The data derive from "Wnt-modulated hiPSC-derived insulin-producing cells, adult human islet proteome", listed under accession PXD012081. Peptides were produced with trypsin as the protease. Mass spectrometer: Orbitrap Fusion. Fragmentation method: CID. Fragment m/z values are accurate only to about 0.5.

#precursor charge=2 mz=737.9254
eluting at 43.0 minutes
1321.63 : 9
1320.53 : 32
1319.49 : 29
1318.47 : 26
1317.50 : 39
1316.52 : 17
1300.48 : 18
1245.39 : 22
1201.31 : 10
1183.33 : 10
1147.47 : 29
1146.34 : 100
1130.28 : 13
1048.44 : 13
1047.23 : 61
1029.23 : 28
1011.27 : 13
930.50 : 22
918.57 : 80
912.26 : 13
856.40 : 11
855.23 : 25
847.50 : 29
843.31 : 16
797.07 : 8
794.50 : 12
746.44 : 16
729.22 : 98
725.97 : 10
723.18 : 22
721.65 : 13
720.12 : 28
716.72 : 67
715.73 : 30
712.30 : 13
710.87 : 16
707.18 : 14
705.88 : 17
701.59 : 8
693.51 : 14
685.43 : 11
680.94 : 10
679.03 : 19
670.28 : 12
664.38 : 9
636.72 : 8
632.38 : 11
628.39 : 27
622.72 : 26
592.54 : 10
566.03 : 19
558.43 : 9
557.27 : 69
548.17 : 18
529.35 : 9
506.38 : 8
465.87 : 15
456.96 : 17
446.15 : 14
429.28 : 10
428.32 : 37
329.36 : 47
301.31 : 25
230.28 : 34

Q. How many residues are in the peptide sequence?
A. A total of 12 residues.

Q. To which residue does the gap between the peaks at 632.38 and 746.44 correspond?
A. The step is 114.06; asparagine (N) has residue mass 114.04 and matches it.

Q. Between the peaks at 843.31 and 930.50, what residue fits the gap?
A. The spacing comes out at 87.19. That corresponds to serine (S), residue mass 87.03.

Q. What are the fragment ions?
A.
- y4+, 446.15
- y6+, 632.38
- y7+, 746.44
- y8+, 847.50
- y9+, 918.57
- y10+, 1047.23
- y11+, 1146.34
- b1+, 329.36
- b2+, 428.32
- b3+, 557.27
- b4+, 628.39
- b6+, 843.31
- b7+, 930.50
- a1+, 301.31
- a3+, 529.35
- precursor-H2O++, 729.22
- b2+ isotope, 429.28
- b3+ isotope, 558.43
- y11+ isotope, 1147.47

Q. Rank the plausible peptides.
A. (tmt)-VVEATNSVTAVR 99%

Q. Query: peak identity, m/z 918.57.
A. For m/z 918.57, the assignment is y9+: the last 9 residues (ATNSVTAVR), charge 1+.

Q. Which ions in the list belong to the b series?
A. b1, b2, b3, b4, b6 and b7.